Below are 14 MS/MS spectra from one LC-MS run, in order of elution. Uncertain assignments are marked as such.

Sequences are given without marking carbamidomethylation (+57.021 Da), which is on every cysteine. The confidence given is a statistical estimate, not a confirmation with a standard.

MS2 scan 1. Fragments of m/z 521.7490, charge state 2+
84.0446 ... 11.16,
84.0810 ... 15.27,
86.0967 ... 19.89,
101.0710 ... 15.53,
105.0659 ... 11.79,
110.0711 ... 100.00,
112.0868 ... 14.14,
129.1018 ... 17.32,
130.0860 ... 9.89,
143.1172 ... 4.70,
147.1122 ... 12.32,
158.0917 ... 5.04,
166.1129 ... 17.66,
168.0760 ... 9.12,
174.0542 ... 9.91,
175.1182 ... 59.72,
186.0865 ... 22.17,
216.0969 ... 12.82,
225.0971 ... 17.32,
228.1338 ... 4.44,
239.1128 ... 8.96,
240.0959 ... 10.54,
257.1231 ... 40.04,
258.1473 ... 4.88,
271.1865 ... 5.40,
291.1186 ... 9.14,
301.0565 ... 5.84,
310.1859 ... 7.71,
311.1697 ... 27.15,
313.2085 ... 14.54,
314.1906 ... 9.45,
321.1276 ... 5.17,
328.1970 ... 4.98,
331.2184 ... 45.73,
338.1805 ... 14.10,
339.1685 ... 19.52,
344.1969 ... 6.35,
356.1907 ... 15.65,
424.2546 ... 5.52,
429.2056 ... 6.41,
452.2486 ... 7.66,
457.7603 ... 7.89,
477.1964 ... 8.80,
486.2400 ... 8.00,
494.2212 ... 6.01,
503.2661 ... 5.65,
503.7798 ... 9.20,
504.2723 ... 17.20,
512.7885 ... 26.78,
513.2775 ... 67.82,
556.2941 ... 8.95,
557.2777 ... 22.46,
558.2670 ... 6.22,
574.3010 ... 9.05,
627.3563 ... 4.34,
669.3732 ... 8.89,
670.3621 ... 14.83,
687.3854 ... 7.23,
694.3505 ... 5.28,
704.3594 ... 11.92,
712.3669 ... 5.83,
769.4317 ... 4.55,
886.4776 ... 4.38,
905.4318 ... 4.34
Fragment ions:
- 147.1122: y1
- 494.2212: y3
- 704.3594: y5
- 905.4318: y7
- 225.0971: b2
- 129.1018: y1-H2O
- 130.0860: y1-NH3
- 477.1964: y3-NH3
- 321.1276: b3-H2O
- 84.0446: imm(E-H2O)
- 84.0810: imm(K-NH3)
- 86.0967: imm(L/I)
- 110.0711: imm(H)
Matches:
* HSNPLW[Dioxidation]EK 75%

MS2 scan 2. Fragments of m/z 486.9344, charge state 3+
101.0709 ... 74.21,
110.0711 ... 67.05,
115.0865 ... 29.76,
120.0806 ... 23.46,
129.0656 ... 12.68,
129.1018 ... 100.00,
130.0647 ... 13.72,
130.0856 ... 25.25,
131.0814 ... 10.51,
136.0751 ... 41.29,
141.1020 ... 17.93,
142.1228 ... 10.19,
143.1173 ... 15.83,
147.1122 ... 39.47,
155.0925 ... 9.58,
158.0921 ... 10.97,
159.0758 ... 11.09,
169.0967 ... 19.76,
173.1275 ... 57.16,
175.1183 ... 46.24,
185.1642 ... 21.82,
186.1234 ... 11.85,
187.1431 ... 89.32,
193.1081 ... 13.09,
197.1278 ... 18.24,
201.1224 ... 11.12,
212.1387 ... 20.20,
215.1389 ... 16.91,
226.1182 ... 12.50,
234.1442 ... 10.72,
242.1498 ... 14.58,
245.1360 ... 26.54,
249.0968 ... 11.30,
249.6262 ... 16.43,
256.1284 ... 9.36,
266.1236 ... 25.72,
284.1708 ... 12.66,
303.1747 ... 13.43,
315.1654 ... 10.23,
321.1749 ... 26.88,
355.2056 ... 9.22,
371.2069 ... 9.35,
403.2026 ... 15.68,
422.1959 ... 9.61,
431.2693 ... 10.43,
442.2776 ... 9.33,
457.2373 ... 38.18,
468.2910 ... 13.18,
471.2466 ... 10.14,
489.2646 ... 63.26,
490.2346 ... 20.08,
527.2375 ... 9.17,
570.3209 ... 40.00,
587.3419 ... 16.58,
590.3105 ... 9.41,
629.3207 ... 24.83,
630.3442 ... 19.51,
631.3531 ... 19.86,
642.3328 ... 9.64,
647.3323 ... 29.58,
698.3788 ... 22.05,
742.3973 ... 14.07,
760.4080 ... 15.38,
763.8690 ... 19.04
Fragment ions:
- 147.1122: y1
- 234.1442: y2
- 321.1749: y3
- 489.2646: y5
- 245.1360: y5++
- 590.3105: y6
- 647.3323: y7
- 760.4080: y8
- 457.2373: b4
- 570.3209: b5
- 698.3788: b6
- 129.1018: y1-H2O
- 130.0856: y1-NH3
- 629.3207: y7-H2O
- 315.1654: y7-H2O++
- 256.1284: int. GTP
- 101.0709: imm(Q)
Matches:
* KQAEIQLGTPASSK via the M+1 peak 99%

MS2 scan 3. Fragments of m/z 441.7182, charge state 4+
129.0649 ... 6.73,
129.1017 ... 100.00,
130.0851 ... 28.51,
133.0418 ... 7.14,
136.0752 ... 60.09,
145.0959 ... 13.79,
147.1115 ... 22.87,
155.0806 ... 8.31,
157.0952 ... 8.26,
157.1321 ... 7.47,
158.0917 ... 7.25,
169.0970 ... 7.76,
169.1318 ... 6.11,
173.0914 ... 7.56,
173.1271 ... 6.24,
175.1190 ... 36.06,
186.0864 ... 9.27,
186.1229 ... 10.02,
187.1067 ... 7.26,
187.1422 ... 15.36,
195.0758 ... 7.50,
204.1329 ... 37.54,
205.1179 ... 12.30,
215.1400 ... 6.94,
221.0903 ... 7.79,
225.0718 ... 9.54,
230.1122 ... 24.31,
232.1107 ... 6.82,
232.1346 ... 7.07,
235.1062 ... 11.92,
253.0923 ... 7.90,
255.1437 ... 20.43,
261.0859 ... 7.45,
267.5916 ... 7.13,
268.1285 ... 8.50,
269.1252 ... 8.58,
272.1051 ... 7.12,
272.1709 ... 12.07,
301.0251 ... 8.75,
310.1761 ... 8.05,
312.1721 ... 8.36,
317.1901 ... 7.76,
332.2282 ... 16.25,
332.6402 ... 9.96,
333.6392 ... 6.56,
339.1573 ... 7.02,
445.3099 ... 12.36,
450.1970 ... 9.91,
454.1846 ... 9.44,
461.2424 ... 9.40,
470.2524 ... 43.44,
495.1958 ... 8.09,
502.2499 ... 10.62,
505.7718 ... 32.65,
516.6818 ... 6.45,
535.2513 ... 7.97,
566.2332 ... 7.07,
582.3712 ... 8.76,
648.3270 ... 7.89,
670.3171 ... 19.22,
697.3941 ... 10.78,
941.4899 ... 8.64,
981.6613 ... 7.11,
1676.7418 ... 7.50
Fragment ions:
- 147.1115: y1
- 204.1329: y2
- 332.2282: y3
- 445.3099: y4
- 582.3712: y5
- 697.3941: y6
- 470.2524: y9++
- 505.7718: y10++
- 230.1122: b2
- 450.1970: b4
- 129.1017: y1-H2O
- 130.0851: y1-NH3
- 186.1229: y2-H2O
- 187.1067: y2-NH3
- 461.2424: y9-H2O++
- 648.3270: y13-H2O++
- 186.0864: int. AGG
- 136.0752: imm(Y)
Matches:
* TQYGMTAAGGQDHLKGK via the M+1 peak 99%

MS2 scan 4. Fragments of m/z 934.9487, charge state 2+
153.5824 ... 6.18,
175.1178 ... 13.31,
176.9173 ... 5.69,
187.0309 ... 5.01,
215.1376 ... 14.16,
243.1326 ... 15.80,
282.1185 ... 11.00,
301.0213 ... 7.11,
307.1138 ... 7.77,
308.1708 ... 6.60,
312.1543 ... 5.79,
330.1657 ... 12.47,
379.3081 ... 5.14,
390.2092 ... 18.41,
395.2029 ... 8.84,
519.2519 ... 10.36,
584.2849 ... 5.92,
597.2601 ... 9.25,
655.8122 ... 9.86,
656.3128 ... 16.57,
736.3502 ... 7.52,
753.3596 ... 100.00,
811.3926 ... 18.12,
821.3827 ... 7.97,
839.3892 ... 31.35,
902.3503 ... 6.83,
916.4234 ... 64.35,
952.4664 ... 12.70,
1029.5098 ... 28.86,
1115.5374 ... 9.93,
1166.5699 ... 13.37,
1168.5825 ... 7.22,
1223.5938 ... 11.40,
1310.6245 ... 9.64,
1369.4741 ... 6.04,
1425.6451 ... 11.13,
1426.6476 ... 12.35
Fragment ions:
- 175.1178: y1
- 390.2092: y3
- 519.2519: y4
- 656.3128: y5
- 753.3596: y6
- 916.4234: y7
- 1029.5098: y8
- 1166.5699: y9
- 1223.5938: y10
- 1310.6245: y11
- 655.8122: y11++
- 1425.6451: y12
- 243.1326: b2
- 330.1657: b3
- 839.3892: b8
- 952.4664: b9
- 1115.5374: b10
- 312.1543: b3-H2O
- 821.3827: b8-H2O
- 215.1376: a2
- 811.3926: a8
- 282.1185: int. SGH
- 308.1708: int. GHI
- 395.2029: int. SGHI
- 1426.6476: y12 isotope
Matches:
* LESLDSGHIYPHENTR via the M+1 peak 99%

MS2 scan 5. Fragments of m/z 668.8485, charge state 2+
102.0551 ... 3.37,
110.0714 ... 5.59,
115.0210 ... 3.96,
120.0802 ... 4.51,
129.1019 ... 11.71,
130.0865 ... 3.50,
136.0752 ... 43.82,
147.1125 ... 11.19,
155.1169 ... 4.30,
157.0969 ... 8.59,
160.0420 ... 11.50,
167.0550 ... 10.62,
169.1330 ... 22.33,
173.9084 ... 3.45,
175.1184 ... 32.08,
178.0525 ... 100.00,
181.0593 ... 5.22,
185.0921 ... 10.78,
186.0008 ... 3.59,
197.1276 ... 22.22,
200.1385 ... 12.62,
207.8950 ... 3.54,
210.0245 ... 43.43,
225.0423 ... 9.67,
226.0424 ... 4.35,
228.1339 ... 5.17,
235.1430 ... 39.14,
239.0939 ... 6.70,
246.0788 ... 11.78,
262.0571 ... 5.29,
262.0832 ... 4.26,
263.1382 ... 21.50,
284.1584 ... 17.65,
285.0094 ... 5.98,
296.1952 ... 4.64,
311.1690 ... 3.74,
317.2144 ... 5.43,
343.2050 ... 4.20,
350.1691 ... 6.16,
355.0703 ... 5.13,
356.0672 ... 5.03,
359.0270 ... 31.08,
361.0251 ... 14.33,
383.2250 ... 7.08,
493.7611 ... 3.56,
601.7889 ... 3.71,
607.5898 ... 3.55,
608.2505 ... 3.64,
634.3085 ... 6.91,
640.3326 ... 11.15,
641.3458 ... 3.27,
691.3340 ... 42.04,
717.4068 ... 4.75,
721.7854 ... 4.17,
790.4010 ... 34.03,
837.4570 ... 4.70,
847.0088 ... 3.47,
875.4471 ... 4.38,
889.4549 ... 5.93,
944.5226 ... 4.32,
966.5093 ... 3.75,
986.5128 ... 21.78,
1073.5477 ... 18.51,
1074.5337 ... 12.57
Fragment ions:
- 175.1184: y1
- 634.3085: y6
- 691.3340: y7
- 790.4010: y8
- 889.4549: y9
- 986.5128: y10
- 493.7611: y10++
- 1073.5477: y11
- 263.1382: b2
- 350.1691: b3
- 235.1430: a2
- 284.1584: int. VSP
- 296.1952: int. PVV
- 383.2250: int. VSPV
- 136.0752: imm(Y)
Matches:
* YVSPVVGGTVSDR via the M+1 peak 99%

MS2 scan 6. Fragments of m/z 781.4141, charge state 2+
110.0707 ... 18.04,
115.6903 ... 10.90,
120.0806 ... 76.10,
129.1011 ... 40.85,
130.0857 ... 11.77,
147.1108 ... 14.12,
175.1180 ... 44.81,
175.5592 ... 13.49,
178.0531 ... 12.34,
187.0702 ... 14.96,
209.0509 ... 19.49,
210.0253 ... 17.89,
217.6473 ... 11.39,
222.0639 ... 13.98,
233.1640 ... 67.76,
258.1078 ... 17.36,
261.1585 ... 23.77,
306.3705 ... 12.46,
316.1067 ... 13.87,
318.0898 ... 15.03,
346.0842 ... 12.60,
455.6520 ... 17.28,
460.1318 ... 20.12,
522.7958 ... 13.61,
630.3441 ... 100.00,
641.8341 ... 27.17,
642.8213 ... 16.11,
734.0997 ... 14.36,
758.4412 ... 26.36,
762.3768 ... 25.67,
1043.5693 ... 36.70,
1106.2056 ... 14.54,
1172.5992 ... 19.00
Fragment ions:
- 147.1108: y1
- 630.3441: y6
- 758.4412: y7
- 1043.5693: y10
- 1172.5992: y11
- 261.1585: b2
- 129.1011: y1-H2O
- 130.0857: y1-NH3
- 641.8341: y12-H2O++
- 233.1640: a2
- 187.0702: int. EG
- 258.1078: int. QE
- 120.0806: imm(F)
Matches:
* FLQEGEVKPLGSEK via the M+1 peak 90%

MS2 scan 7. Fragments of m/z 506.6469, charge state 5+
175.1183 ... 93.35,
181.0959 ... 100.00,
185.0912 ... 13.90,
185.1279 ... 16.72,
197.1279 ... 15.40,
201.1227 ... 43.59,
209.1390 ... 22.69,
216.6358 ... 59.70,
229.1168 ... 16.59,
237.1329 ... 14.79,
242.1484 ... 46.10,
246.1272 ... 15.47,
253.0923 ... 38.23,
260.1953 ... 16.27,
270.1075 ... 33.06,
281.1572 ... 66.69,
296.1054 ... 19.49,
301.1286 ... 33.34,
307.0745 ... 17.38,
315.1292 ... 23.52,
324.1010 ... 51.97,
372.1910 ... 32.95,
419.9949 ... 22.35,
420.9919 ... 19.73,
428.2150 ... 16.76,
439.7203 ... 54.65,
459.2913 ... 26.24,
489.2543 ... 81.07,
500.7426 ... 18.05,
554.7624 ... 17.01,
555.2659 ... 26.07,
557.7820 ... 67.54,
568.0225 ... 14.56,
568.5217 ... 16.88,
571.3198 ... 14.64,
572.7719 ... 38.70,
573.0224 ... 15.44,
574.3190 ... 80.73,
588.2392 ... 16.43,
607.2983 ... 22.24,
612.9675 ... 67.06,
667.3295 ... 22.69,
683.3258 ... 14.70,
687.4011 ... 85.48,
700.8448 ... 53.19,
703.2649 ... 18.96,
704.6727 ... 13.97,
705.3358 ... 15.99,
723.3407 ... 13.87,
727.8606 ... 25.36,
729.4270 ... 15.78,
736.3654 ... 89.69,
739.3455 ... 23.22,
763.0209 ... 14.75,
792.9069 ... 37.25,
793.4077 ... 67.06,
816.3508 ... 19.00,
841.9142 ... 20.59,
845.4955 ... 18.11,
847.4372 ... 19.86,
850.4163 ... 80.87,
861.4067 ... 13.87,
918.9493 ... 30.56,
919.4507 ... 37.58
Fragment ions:
- 175.1183: y1
- 216.6358: y3++
- 281.1572: y4++
- 439.7203: y7++
- 489.2543: y8++
- 557.7820: y9++
- 372.1910: y9+++
- 700.8448: y12++
- 736.3654: y13++
- 792.9069: y14++
- 850.4163: y15++
- 918.9493: y16++
- 612.9675: y16+++
- 667.3295: y17+++
- 739.3455: y19+++
- 763.0209: y20+++
- 242.1484: b3
- 861.4067: y7-NH3
- 727.8606: y13-NH3++
- 841.9142: y15-NH3++
- 185.1279: int. IA
- 201.1227: int. VT
- 209.1390: int. HV-CO
- 229.1168: int. DI
- 237.1329: int. HV
- 253.0923: int. HD
- 301.1286: int. YH
- 793.4077: y14++ isotope
- 919.4507: y16++ isotope
Matches:
* AGIASEYHDIAGTQHVTTDETRR via the M+1 peak 99%

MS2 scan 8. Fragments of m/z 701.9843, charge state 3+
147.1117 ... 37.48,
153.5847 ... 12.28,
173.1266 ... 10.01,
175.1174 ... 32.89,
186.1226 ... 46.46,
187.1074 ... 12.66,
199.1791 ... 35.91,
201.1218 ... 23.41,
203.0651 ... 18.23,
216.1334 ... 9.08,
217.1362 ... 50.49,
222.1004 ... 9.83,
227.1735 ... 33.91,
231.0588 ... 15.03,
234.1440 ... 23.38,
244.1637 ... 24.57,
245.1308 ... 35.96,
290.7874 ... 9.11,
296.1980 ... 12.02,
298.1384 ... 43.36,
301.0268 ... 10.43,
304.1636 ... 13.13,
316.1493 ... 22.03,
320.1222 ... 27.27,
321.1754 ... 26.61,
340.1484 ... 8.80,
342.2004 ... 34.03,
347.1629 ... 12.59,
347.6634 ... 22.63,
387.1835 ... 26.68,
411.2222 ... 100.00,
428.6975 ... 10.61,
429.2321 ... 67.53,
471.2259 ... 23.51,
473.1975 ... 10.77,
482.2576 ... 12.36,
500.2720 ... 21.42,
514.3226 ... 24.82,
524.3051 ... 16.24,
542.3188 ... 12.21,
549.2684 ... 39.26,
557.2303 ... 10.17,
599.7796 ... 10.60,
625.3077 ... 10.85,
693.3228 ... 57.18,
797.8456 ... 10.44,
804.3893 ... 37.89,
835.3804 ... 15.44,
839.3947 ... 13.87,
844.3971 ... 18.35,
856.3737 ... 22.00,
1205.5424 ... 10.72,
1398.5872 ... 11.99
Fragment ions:
- 147.1117: y1
- 234.1440: y2
- 321.1754: y3
- 549.2684: y5
- 804.3893: y8
- 471.2259: y9++
- 599.7796: y12++
- 844.3971: y17++
- 231.0588: b2
- 473.1975: b5
- 216.1334: y2-H2O
- 835.3804: y17-H2O++
- 203.0651: a2
- 320.1222: int. GFD
Matches:
* DDGKGFDVAAADHGPTPMSSK via the M+1 peak 99%

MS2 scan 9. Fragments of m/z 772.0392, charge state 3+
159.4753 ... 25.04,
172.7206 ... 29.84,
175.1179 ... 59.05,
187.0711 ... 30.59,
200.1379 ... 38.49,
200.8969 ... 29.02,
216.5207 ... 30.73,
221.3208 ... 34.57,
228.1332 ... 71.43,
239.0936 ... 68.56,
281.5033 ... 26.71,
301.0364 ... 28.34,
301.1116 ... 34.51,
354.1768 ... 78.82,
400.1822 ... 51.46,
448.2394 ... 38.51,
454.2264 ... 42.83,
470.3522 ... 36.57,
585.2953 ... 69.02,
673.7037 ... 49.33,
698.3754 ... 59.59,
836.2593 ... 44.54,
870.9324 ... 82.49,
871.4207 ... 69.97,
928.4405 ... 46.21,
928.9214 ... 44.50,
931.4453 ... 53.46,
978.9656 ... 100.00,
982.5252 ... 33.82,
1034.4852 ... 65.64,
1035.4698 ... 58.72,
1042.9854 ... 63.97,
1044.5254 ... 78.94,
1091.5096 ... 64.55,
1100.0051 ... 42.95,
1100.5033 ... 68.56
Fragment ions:
- 175.1179: y1
- 448.2394: y3
- 585.2953: y4
- 698.3754: y5
- 982.5252: y8
- 870.9324: y14++
- 928.4405: y15++
- 978.9656: y16++
- 1042.9854: y17++
- 1100.0051: y18++
- 228.1332: b2
- 1034.4852: y17-NH3++
- 1091.5096: y18-NH3++
- 200.1379: a2
- 187.0711: int. EG
- 301.1116: int. EGN
- 1100.5033: y18++ isotope
Matches:
* INQTDENTREEGNILHCLR via the M+2 peak 99%

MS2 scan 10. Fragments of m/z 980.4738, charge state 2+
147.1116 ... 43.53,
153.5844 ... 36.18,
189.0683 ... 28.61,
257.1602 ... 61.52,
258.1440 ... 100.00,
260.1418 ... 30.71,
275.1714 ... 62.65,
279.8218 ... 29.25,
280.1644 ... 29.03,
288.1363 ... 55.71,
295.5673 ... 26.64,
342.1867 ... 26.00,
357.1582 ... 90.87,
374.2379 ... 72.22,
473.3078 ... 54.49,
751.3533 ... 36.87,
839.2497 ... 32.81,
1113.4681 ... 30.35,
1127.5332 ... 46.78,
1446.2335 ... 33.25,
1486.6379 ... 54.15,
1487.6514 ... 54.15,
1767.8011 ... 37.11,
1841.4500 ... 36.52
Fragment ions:
- 147.1116: y1
- 275.1714: y2
- 374.2379: y3
- 473.3078: y4
- 189.0683: b2
- 288.1363: b3
- 1127.5332: b12
- 1486.6379: b15
- 257.1602: y2-H2O
- 258.1440: y2-NH3
- 357.1582: b4-H2O
- 751.3533: b8-H2O
- 260.1418: a3
- 1487.6514: b15 isotope
Matches:
* MGVSVASHSSALDEDVVQK via the M+1 peak 90%

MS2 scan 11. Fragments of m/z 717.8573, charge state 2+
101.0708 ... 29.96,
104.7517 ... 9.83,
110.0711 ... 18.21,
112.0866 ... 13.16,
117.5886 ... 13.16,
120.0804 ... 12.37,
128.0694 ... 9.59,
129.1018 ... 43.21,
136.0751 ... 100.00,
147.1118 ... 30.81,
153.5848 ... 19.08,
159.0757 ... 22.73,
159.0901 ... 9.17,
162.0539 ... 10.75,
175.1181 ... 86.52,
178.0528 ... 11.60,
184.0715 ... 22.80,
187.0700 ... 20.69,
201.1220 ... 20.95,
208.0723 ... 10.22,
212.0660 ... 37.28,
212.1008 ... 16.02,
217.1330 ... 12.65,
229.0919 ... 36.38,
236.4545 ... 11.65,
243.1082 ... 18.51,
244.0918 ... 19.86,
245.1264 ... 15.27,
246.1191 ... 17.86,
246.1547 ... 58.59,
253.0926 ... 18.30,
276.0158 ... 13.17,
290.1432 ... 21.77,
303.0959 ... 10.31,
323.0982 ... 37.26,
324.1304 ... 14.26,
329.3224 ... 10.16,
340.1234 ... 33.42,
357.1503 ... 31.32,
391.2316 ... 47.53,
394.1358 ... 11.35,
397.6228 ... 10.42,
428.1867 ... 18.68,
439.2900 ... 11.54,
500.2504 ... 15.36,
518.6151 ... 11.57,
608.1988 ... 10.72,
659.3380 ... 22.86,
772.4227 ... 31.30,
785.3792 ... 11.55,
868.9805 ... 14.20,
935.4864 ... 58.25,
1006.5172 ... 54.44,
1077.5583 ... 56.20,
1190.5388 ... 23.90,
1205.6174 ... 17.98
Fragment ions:
- 175.1181: y1
- 290.1432: y2
- 659.3380: y5
- 772.4227: y6
- 935.4864: y7
- 1006.5172: y8
- 1077.5583: y9
- 1205.6174: y10
- 229.0919: b2
- 357.1503: b3
- 428.1867: b4
- 212.0660: b2-NH3
- 340.1234: b3-NH3
- 243.1082: int. NQ
- 101.0708: imm(Q)
- 112.0866: imm(R-NH3)
- 136.0751: imm(Y)
Matches:
* NNQAAYLQQLDR via the M+1 peak 99%

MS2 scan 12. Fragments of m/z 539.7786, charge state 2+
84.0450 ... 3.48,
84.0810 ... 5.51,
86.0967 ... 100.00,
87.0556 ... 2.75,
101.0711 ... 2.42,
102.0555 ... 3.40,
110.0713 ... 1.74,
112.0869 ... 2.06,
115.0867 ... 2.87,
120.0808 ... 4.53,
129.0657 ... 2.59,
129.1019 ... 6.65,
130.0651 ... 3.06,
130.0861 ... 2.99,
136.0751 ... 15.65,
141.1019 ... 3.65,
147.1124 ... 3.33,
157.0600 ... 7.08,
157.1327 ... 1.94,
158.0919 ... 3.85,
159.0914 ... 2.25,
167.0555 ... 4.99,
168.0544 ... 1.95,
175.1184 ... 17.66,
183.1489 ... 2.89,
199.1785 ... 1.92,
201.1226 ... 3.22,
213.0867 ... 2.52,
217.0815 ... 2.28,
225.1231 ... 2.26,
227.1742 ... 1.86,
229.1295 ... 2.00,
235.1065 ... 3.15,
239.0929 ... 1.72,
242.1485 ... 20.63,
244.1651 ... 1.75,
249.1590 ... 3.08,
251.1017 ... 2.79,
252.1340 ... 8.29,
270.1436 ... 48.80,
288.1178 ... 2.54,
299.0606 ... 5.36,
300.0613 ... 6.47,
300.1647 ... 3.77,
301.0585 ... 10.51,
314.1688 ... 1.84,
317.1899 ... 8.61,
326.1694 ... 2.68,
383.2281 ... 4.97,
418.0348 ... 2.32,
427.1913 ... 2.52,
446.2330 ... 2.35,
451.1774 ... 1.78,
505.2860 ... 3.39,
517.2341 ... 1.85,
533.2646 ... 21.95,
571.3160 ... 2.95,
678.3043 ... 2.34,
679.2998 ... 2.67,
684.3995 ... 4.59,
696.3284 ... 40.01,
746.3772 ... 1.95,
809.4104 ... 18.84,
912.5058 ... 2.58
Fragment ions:
- 175.1184: y1
- 317.1899: y3
- 446.2330: y4
- 533.2646: y5
- 696.3284: y6
- 809.4104: y7
- 157.0600: b1
- 270.1436: b2
- 383.2281: b3
- 158.0919: y1-NH3
- 229.1295: y2-NH3
- 300.1647: y3-NH3
- 679.2998: y6-NH3
- 252.1340: b2-H2O
- 129.0657: a1
- 242.1485: a2
- 199.1785: int. LL-CO
- 217.0815: int. SE
- 227.1742: int. LL
- 251.1017: int. YS
- 288.1178: int. SEA
- 451.1774: int. YSEA
- 84.0450: imm(E-H2O)
- 86.0967: imm(L/I)
- 101.0711: imm(Q)
- 102.0555: imm(E)
- 112.0869: imm(R-NH3)
- 136.0751: imm(Y)
Matches:
* [Formyl]-QLLYSEAAR 90%

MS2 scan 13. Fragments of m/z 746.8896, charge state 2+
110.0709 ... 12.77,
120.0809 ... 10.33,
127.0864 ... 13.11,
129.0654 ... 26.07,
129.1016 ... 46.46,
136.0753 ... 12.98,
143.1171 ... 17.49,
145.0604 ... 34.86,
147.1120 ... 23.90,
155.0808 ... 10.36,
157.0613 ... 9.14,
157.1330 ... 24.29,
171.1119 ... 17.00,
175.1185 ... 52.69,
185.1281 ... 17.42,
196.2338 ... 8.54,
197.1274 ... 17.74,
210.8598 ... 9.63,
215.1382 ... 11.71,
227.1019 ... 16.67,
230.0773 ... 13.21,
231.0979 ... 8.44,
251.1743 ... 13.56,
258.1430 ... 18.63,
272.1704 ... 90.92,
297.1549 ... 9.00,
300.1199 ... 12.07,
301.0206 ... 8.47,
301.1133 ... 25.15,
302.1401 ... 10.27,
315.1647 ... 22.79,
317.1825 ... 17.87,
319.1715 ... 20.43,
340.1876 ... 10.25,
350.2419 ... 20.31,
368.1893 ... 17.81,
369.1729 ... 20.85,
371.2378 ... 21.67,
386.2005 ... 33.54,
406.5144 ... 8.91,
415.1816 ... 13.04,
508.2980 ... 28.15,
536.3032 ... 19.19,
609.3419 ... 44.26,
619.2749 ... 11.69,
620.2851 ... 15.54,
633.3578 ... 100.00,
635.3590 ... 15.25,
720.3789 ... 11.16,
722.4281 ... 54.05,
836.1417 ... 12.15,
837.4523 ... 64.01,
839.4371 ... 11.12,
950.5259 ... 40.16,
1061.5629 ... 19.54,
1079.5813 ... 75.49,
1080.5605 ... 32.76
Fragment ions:
- 175.1185: y1
- 272.1704: y2
- 371.2378: y3
- 508.2980: y4
- 609.3419: y5
- 722.4281: y6
- 837.4523: y7
- 1079.5813: y9
- 129.0654: b2
- 301.1133: b4
- 1061.5629: y9-H2O
- 143.1171: int. GI-CO
- 171.1119: int. GI
- 197.1274: int. VP
- 215.1382: int. LT
- 230.0773: int. GN[Deamidated]G
- 415.1816: int. N[Deamidated]GIE
- 110.0709: imm(H)
Matches:
* AGN[Deamidated]GIELDLTHVPR 90%

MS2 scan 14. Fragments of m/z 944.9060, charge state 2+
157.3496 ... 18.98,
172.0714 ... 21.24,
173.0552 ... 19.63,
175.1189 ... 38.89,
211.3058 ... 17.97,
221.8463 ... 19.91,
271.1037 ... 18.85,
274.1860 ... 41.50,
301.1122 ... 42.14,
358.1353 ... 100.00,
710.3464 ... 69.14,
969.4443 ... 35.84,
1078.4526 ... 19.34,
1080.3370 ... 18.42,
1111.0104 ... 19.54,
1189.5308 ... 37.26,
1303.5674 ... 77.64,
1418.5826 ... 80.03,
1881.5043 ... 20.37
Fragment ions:
- 175.1189: y1
- 274.1860: y2
- 710.3464: y6
- 969.4443: y8
- 1189.5308: y10
- 1303.5674: y12
- 1418.5826: y13
- 173.0552: b2
- 301.1122: b3
- 358.1353: b4
- 172.0714: int. GGG
Matches:
* N[Deamidated]GQGIDGGGYCVGSYEVR 85%
* NGQ[Deamidated]GIDGGGYCVGSYEVR 5%

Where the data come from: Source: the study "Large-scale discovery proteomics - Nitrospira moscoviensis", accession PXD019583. Organism(s): Nitrospira moscoviensis. Conditions of this sample: run type: fraction series; strain: M-1; genome: NZ_CP011801.1; material: cells; medium: NOB mineral salts medium with nitrite; setting: membrane bioreactor, steady state; extract: soluble protein fraction, high pH reversed-phase fractionated; fraction: high pH fraction 3. enzyme=trypsin. Run on Q Exactive.